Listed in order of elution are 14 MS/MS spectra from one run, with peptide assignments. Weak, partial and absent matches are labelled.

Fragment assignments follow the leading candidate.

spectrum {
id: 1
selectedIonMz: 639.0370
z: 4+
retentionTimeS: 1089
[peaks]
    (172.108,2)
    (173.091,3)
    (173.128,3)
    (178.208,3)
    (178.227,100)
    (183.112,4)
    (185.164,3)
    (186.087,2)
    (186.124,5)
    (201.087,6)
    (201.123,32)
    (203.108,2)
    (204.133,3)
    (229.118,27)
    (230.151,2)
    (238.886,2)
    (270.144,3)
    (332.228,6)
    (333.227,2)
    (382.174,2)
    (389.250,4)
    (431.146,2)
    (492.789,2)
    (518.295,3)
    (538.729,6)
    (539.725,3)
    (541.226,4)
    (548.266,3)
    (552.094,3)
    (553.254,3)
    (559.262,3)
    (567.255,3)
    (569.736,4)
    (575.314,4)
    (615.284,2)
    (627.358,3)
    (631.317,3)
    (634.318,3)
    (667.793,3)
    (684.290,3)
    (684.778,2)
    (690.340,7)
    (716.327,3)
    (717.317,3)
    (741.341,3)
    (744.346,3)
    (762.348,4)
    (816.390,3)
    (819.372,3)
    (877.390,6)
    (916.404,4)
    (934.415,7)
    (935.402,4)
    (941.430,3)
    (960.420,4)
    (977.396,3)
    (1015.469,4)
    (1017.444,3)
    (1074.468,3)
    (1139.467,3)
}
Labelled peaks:
| m/z | ion |
|---|---|
| 204.133 | y1 |
| 332.228 | y2 |
| 389.250 | y3 |
| 575.314 | y5 |
| 690.340 | y6 |
| 934.415 | y8 |
| 541.226 | y9++ |
| 684.290 | y12++ |
| 229.118 | b2 |
| 186.124 | y1-H2O |
| 916.404 | y8-H2O |
| 1017.444 | y9-CH4SO |
| 201.123 | a2 |
Proposed peptide: VEVTKDEGQAEATNM[+15.9949]DEDADGKK[+57.0215] (doubtful)
Neutral mass: 2552.119 Da

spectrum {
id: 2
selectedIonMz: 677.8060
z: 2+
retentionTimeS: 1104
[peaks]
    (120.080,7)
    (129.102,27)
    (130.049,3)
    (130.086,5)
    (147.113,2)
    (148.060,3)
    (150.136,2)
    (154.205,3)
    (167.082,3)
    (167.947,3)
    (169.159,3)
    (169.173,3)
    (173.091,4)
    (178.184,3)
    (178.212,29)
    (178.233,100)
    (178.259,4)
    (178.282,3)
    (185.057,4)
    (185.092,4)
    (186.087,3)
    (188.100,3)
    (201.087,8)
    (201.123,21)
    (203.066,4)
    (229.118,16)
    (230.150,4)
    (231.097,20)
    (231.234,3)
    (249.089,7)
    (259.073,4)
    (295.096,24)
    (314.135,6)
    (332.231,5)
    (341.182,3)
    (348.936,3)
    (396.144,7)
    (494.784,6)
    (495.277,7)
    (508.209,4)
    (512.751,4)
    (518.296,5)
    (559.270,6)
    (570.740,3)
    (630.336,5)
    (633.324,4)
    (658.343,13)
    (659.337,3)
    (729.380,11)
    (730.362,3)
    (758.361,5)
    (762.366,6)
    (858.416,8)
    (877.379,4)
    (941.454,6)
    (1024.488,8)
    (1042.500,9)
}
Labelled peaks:
| m/z | ion |
|---|---|
| 148.060 | y1 |
| 295.096 | y2 |
| 396.144 | y3 |
| 230.150 | b2 |
| 559.270 | b5 |
| 658.343 | b6 |
| 729.380 | b7 |
| 858.416 | b8 |
| 130.049 | y1-H2O |
| 231.097 | y2-CH4SO |
| 341.182 | b3-H2O |
| 941.454 | b9-H2O |
| 1042.500 | b10-H2O |
Proposed peptide: KTEAEVAETTM[+15.9949]E (confident)
Molecular formula: C54H91N13O25S
Calculated monoisotopic mass: 1353.5970 Da
Explained intensity: 25%
Backbone bonds with an ion: 8 of 11
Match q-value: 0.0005
Neutral mass: 1353.597 Da

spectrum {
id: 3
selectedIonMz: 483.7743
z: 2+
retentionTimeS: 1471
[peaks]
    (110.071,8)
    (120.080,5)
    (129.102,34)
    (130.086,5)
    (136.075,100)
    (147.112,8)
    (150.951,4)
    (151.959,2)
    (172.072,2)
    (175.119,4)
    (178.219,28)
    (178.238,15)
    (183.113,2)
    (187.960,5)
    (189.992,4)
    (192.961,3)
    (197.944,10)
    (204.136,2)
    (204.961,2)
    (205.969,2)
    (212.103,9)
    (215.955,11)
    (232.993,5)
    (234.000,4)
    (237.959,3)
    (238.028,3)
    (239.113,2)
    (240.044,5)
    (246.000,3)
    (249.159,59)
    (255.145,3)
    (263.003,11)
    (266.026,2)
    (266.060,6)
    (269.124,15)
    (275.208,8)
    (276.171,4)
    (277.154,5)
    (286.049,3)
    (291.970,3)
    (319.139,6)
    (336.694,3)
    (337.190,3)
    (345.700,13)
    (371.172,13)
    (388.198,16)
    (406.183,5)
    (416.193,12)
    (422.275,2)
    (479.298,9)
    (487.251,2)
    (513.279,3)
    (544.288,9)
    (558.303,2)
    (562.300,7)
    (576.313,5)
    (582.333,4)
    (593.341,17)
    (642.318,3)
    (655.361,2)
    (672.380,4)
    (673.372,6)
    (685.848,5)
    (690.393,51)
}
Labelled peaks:
| m/z | ion |
|---|---|
| 147.112 | y1 |
| 275.208 | y2 |
| 422.275 | y3 |
| 479.298 | y4 |
| 593.341 | y5 |
| 690.393 | y6 |
| 345.700 | y6++ |
| 277.154 | b2 |
| 129.102 | y1-H2O |
| 130.086 | y1-NH3 |
| 576.313 | y5-NH3 |
| 673.372 | y6-NH3 |
| 337.190 | y6-NH3++ |
| 249.159 | a2 |
| 172.072 | internal NG |
| 212.103 | internal PN |
| 269.124 | internal PNG |
| 276.171 | internal FK |
| 319.139 | internal NGF |
| 416.193 | internal PNGF |
| 544.288 | internal PNGFK |
| 120.080 | immonium F |
| 136.075 | immonium Y |
Proposed peptide: YLPNGFKK (confident)
Molecular formula: C47H71N11O11
Calculated monoisotopic mass: 965.5335 Da
Explained intensity: 63%
Backbone bonds with an ion: 6 of 7
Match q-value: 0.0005
Neutral mass: 965.534 Da

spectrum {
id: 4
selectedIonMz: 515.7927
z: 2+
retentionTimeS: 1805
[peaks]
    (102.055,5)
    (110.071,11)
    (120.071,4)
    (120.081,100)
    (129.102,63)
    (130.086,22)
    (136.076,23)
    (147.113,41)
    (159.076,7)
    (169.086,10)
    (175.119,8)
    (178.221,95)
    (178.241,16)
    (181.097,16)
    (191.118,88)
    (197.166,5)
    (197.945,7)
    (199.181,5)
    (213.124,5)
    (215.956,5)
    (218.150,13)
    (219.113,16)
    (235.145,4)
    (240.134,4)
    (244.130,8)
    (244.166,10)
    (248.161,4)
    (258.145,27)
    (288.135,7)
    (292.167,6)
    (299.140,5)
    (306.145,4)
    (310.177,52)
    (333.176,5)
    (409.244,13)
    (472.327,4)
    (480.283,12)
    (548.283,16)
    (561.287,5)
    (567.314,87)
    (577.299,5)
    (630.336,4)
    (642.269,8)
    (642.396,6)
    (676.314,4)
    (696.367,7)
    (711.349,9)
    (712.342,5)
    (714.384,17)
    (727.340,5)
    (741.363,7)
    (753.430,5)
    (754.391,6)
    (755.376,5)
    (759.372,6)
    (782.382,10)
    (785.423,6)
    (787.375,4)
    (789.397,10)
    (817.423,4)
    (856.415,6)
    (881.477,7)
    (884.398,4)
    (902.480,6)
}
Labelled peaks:
| m/z | ion |
|---|---|
| 147.113 | y1 |
| 218.150 | y2 |
| 333.176 | y3 |
| 561.287 | y5 |
| 676.314 | y6 |
| 789.397 | y7 |
| 902.480 | y8 |
| 129.102 | y1-H2O |
| 130.086 | y1-NH3 |
| 102.055 | immonium E |
Proposed peptide: KLLDVEDAK (fairly confident)
Molecular formula: C45H79N11O16
Calculated monoisotopic mass: 1029.5706 Da
Explained intensity: 17%
Backbone bonds with an ion: 7 of 8
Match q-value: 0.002
Neutral mass: 1029.571 Da

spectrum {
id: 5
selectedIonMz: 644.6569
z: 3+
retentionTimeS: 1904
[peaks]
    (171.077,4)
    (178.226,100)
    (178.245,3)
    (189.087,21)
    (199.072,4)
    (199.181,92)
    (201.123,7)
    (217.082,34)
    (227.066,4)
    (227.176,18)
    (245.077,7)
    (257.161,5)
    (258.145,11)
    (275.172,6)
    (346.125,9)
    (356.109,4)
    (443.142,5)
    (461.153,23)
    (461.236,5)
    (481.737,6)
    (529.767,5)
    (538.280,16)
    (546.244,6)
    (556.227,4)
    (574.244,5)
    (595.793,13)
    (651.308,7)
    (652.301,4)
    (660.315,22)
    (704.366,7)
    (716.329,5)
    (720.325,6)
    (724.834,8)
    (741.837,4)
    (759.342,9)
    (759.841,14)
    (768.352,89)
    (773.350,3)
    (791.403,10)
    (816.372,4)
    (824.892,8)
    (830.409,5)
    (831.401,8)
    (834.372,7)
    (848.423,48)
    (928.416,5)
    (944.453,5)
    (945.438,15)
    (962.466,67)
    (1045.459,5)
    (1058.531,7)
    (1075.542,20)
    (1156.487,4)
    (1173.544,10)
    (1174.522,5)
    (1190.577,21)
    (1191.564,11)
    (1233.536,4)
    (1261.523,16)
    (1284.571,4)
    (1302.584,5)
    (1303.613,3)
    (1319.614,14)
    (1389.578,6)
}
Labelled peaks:
| m/z | ion |
|---|---|
| 848.423 | y7 |
| 962.466 | y8 |
| 481.737 | y8++ |
| 704.366 | b6 |
| 830.409 | y7-H2O |
| 831.401 | y7-NH3 |
| 944.453 | y8-H2O |
| 945.438 | y8-NH3 |
| 574.244 | b5-NH3 |
Proposed peptide: VSKM[+15.9949]EIHQNRGFESPR with an M+1 precursor (doubtful)
Neutral mass: 1930.949 Da (M+1 peak)

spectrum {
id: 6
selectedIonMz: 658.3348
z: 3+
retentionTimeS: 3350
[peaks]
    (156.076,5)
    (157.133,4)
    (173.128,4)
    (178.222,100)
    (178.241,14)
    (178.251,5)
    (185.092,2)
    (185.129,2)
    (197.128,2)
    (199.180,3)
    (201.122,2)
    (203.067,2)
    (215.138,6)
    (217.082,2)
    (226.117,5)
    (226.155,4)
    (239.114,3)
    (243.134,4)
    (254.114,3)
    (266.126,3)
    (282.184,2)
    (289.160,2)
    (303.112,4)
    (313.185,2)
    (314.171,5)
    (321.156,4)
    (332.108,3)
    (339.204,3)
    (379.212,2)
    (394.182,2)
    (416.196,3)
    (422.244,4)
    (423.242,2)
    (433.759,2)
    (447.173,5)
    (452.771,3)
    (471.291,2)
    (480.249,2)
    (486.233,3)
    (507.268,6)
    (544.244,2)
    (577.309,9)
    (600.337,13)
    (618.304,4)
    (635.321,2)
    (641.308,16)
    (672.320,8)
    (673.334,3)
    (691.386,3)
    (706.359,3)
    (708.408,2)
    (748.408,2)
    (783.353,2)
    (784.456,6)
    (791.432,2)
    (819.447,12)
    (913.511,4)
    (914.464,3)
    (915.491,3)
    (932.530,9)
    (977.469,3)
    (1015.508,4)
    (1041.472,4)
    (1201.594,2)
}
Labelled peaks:
| m/z | ion |
|---|---|
| 156.076 | y1 |
| 303.112 | y2 |
| 416.196 | y3 |
| 641.308 | y6 |
| 321.156 | y6++ |
| 1041.472 | y10 |
| 185.129 | b2 |
| 313.185 | b3 |
| 691.386 | b6 |
| 819.447 | b7 |
| 932.530 | b8 |
| 239.114 | y2-CH4SO |
| 577.309 | y6-CH4SO |
| 289.160 | y6-CH4SO++ |
| 977.469 | y10-CH4SO |
| 915.491 | b8-NH3 |
| 706.359 | b13-H2O++ |
| 157.133 | a2 |
| 226.117 | internal PGA |
| 339.204 | internal QLP |
| 394.182 | internal QHQ |
| 507.268 | internal QLQH |
Proposed peptide: LAQLQHQLPSSEPGALM[+15.9949]H (confident)
Molecular formula: C85H137N25O27S
Calculated monoisotopic mass: 1971.9836 Da
Explained intensity: 30%
Backbone bonds with an ion: 9 of 17
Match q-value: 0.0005
Neutral mass: 1971.983 Da

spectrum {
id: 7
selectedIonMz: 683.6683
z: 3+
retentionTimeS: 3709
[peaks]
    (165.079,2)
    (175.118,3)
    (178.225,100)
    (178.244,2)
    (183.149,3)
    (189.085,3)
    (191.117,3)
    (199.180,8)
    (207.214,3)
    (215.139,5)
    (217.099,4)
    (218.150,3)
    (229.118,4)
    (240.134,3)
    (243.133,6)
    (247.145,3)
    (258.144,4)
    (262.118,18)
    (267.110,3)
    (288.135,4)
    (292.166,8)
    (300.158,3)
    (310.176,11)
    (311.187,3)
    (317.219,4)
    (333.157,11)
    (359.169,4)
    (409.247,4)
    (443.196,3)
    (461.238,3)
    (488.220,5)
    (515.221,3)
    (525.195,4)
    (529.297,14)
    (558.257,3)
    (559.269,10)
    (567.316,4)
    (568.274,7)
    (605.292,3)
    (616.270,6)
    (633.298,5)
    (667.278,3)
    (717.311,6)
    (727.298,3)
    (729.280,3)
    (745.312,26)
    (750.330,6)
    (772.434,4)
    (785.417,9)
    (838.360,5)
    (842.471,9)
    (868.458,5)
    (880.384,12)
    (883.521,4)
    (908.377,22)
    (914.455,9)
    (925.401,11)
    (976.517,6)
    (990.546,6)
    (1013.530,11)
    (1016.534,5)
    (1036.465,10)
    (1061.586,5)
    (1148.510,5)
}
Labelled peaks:
| m/z | ion |
|---|---|
| 310.176 | y2 |
| 409.247 | y3 |
| 567.316 | y5 |
| 785.417 | y7 |
| 914.455 | y8 |
| 1013.530 | y9 |
| 515.221 | b4 |
| 616.270 | b5 |
| 745.312 | b6 |
| 908.377 | b7 |
| 1036.465 | b8 |
| 568.274 | b9++ |
| 292.166 | y2-H2O |
| 727.298 | b6-H2O |
| 559.269 | b9-H2O++ |
| 880.384 | a7 |
| 240.134 | internal SAV-H2O |
| 258.144 | internal SAV |
| 300.158 | internal VEA |
Proposed peptide: ERN[+0.9840]NTEYKVEAFSAVYK (tentative); alternatively ERNN[+0.9840]TEYKVEAFSAVYK (tentative)
Positional isomers that this scan does not fully resolve.
Neutral mass: 2047.983 Da

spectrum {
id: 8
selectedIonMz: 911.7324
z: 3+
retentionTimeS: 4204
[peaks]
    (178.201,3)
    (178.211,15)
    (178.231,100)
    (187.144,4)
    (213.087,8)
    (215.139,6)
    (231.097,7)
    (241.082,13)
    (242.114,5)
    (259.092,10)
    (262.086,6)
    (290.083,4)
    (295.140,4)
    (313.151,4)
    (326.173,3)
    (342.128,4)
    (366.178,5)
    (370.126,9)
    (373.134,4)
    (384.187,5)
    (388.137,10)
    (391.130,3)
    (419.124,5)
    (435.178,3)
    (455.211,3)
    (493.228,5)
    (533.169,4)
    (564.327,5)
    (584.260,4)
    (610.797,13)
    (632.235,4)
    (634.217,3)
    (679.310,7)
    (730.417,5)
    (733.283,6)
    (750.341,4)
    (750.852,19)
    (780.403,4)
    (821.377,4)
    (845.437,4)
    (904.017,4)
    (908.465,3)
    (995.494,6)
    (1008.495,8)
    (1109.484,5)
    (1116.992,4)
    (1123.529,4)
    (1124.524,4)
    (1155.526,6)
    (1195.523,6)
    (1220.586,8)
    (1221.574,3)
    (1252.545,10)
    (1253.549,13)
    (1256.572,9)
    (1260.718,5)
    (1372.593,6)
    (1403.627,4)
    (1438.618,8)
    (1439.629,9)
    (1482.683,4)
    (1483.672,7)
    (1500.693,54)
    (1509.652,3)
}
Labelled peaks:
| m/z | ion |
|---|---|
| 564.327 | y4 |
| 780.403 | y6 |
| 908.465 | y7 |
| 995.494 | y8 |
| 1155.526 | y9 |
| 1256.572 | y10 |
| 1500.693 | y12 |
| 750.852 | y12++ |
| 1116.992 | y18++ |
| 259.092 | b2 |
| 388.137 | b3 |
| 1482.683 | y12-H2O |
| 1483.672 | y12-NH3 |
| 241.082 | b2-H2O |
| 370.126 | b3-H2O |
| 584.260 | b5-H2O |
| 231.097 | a2 |
| 373.134 | internal EEN |
| 391.130 | internal TC[+57.0215]E |
| 419.124 | internal C[+57.0215]EE |
| 533.169 | internal C[+57.0215]EEN |
Proposed peptide: EEEITC[+57.0215]EENVPFTC[+57.0215]SQTDRFNK (confident)
Molecular formula: C113H173N31O44S2
Calculated monoisotopic mass: 2732.1694 Da
Explained intensity: 36%
Backbone bonds with an ion: 10 of 21
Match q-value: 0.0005
Neutral mass: 2732.175 Da

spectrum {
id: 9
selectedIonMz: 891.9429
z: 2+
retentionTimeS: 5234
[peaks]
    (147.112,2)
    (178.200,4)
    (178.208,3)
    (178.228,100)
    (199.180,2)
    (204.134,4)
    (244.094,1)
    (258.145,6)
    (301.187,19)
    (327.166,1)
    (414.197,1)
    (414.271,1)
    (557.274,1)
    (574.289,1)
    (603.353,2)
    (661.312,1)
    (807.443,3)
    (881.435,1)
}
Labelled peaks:
| m/z | ion |
|---|---|
| 147.112 | y1 |
| 204.134 | y2 |
| 301.187 | y3 |
| 414.271 | y4 |
| 258.145 | b3 |
| 661.312 | y13-NH3++ |
| 557.274 | b6-H2O |
Proposed peptide: SGIVSMDFASSNTAIPGK with an M+1 precursor (fairly confident)
Molecular formula: C76H124N20O27S
Calculated monoisotopic mass: 1780.8665 Da
Explained intensity: 23%
Backbone bonds with an ion: 5 of 17
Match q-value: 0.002
Neutral mass: 1781.871 Da (M+1 peak)

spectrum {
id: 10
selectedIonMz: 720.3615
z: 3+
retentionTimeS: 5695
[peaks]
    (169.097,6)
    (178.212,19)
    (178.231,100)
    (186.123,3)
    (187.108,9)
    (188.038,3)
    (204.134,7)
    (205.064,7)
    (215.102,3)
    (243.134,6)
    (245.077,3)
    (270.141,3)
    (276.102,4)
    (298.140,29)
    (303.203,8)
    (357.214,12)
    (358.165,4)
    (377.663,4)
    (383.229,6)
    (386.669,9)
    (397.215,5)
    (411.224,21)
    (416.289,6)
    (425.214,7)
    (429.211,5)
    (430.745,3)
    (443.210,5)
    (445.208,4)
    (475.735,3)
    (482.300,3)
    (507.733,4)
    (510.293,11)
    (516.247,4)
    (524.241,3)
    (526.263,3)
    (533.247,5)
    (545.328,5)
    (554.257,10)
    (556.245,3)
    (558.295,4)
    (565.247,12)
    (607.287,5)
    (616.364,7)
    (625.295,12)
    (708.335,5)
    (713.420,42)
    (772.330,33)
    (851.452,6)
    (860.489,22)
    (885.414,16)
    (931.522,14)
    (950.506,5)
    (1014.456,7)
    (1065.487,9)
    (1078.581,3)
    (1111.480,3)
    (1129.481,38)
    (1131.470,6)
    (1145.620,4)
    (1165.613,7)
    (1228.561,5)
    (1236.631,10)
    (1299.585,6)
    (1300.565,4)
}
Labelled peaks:
| m/z | ion |
|---|---|
| 204.134 | y2 |
| 303.203 | y3 |
| 416.289 | y4 |
| 545.328 | y5 |
| 616.364 | y6 |
| 713.420 | y7 |
| 357.214 | y7++ |
| 860.489 | y8 |
| 430.745 | y8++ |
| 931.522 | y9 |
| 1145.620 | y11 |
| 425.214 | b4 |
| 554.257 | b5 |
| 625.295 | b6 |
| 772.330 | b7 |
| 386.669 | b7++ |
| 885.414 | b8 |
| 443.210 | b8++ |
| 1014.456 | b9 |
| 507.733 | b9++ |
| 1129.481 | b10 |
| 565.247 | b10++ |
| 1228.561 | b11 |
| 1299.585 | b12 |
| 186.123 | y2-H2O |
| 187.108 | y2-NH3 |
| 270.141 | b3-H2O |
| 607.287 | b6-H2O |
| 708.335 | b7-CH4SO |
| 377.663 | b7-H2O++ |
| 1065.487 | b10-CH4SO |
| 1111.480 | b10-H2O |
| 556.245 | b10-H2O++ |
| 526.263 | a5 |
| 169.097 | internal PA |
| 215.102 | internal DV |
| 243.134 | internal LE |
| 245.077 | internal ED |
| 298.140 | internal PAE |
| 411.224 | internal PAEI |
| 445.208 | internal FPAE |
| 510.293 | internal PAEIV |
Proposed peptide: TSVHEAM[+15.9949]LEDVAFPAEIVGK (confident)
Molecular formula: C95H151N23O32S
Calculated monoisotopic mass: 2158.0616 Da
Explained intensity: 67%
Backbone bonds with an ion: 15 of 19
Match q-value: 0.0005
Neutral mass: 2158.063 Da

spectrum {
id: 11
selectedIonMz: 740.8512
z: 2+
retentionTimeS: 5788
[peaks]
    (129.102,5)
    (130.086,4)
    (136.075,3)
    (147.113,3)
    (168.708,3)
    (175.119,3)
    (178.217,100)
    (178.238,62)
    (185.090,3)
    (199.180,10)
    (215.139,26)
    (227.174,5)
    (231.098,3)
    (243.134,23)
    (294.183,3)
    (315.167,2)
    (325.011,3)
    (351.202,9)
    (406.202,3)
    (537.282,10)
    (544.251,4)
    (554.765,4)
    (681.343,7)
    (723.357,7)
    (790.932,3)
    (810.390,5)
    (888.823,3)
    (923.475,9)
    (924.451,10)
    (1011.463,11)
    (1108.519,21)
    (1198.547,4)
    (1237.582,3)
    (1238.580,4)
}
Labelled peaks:
| m/z | ion |
|---|---|
| 147.113 | y1 |
| 294.183 | y2 |
| 351.202 | y3 |
| 537.282 | y4 |
| 723.357 | y5 |
| 1011.463 | y8 |
| 1108.519 | y9 |
| 554.765 | y9++ |
| 243.134 | b2 |
| 129.102 | y1-H2O |
| 130.086 | y1-NH3 |
| 215.139 | a2 |
Proposed peptide: IEEPSSNWWGFK with an M+1 precursor (confident)
Molecular formula: C70H94N16O20
Calculated monoisotopic mass: 1478.6830 Da
Explained intensity: 33%
Backbone bonds with an ion: 8 of 11
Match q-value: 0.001
Neutral mass: 1479.688 Da (M+1 peak)

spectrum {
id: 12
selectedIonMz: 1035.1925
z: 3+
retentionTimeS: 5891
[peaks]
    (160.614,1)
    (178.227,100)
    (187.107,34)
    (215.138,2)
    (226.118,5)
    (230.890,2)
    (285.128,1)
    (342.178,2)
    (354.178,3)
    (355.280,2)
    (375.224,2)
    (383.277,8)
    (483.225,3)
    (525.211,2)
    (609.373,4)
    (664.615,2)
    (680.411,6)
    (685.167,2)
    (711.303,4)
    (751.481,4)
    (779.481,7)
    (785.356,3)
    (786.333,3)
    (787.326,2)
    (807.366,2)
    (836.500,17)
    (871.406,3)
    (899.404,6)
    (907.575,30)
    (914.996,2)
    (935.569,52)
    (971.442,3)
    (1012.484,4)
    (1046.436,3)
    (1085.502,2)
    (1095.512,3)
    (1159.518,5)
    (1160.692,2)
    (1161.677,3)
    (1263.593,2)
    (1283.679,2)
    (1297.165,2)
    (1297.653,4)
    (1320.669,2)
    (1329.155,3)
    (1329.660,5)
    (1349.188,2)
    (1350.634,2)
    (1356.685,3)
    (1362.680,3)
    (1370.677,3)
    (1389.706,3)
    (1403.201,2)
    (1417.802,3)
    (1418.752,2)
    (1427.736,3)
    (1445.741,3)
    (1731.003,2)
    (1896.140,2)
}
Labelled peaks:
| m/z | ion |
|---|---|
| 187.107 | y2 |
| 1085.502 | y10 |
| 383.277 | b3 |
| 609.373 | b5 |
| 680.411 | b6 |
| 779.481 | b7 |
| 836.500 | b8 |
| 935.569 | b9 |
| 1160.692 | b11 |
| 1417.802 | b13 |
| 1329.155 | b24++ |
| 899.404 | y16-H2O++ |
| 355.280 | a3 |
| 751.481 | a7 |
| 907.575 | a9 |
| 342.178 | internal NNI |
| 354.178 | internal PQQ |
| 711.303 | internal PQQENN |
| 1329.660 | b24++ M+1 |
Proposed peptide: RIIPEAVGVPQQENNIM[+15.9949]INGESHNFLPA (fairly confident)
Molecular formula: C135H215N39O43S
Calculated monoisotopic mass: 3102.5557 Da
Explained intensity: 49%
Backbone bonds with an ion: 11 of 27
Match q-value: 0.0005
Neutral mass: 3102.556 Da

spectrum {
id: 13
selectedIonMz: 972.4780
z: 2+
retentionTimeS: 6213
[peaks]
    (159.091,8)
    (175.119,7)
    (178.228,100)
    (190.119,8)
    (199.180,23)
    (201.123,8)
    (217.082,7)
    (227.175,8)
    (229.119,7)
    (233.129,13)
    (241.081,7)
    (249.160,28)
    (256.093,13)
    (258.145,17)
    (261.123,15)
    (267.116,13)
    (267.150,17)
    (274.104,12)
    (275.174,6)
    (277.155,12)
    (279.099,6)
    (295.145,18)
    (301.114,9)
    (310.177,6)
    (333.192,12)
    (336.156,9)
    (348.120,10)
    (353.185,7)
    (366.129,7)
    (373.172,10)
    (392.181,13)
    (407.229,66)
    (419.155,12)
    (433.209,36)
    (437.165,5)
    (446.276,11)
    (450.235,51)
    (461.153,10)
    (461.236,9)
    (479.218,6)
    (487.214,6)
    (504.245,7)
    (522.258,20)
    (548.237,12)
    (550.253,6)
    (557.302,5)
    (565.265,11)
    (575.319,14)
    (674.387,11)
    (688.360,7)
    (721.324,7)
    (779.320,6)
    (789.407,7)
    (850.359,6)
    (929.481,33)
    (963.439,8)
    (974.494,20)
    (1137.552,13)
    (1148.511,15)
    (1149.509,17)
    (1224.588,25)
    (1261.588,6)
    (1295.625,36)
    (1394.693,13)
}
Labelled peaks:
| m/z | ion |
|---|---|
| 333.192 | y2 |
| 446.276 | y3 |
| 575.319 | y4 |
| 674.387 | y5 |
| 789.407 | y6 |
| 974.494 | y8 |
| 1137.552 | y9 |
| 1224.588 | y10 |
| 1295.625 | y11 |
| 1394.693 | y12 |
| 277.155 | b2 |
| 392.181 | b3 |
| 479.218 | b4 |
| 550.253 | b5 |
| 557.302 | y4-H2O |
| 249.160 | a2 |
| 522.258 | a5 |
| 256.093 | internal DSA-H2O |
| 258.145 | internal SAV |
| 274.104 | internal DSA |
| 301.114 | internal GQD |
| 348.120 | internal YDS-H2O |
| 366.129 | internal YDS |
| 373.172 | internal DSAV |
| 437.165 | internal YDSA |
| 159.091 | immonium W |
Proposed peptide: LYDSAVASYGQDVELWK (confident)
Molecular formula: C89H130N20O29
Calculated monoisotopic mass: 1942.9313 Da
Explained intensity: 36%
Backbone bonds with an ion: 13 of 16
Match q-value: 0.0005
Neutral mass: 1942.941 Da

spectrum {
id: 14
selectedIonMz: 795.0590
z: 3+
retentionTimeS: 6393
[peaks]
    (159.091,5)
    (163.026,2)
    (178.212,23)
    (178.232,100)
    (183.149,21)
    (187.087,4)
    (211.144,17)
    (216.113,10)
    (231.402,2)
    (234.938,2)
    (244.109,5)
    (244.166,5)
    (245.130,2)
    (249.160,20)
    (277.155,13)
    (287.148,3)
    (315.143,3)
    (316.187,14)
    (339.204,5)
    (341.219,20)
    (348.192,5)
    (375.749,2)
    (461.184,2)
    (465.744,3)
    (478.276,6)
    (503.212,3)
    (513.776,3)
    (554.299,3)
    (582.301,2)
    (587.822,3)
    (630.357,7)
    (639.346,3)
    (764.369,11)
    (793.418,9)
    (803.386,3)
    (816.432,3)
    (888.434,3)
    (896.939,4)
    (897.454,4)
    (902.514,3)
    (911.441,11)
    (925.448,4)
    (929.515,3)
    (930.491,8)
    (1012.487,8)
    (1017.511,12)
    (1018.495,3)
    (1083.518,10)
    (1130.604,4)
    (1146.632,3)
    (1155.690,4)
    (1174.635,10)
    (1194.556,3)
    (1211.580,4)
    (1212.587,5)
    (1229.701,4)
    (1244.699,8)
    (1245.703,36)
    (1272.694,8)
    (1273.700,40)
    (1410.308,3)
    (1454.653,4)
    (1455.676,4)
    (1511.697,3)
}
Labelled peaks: none made
Proposed peptide: not identified
Neutral mass: 2382.155 Da

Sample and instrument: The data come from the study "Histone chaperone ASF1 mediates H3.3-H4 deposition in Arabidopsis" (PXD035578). Source species: Arabidopsis thaliana. The study asks whether the Arabidopsis histone chaperone ASF1 works with the HIRA (H3.3) or CAF-1 (H3.1) deposition pathway. Immunoprecipitation-mass spectrometry of tagged ASF1A and ASF1B from inflorescences identified interacting proteins, alongside genetic, chromatin and transcriptomic analyses of asf1 mutants. The sample: strain: Col-0; method: IP-MS, 140 min gradient, Orbitrap. Proteolysis was carried out with trypsin. Peptide fragmentation: HCD.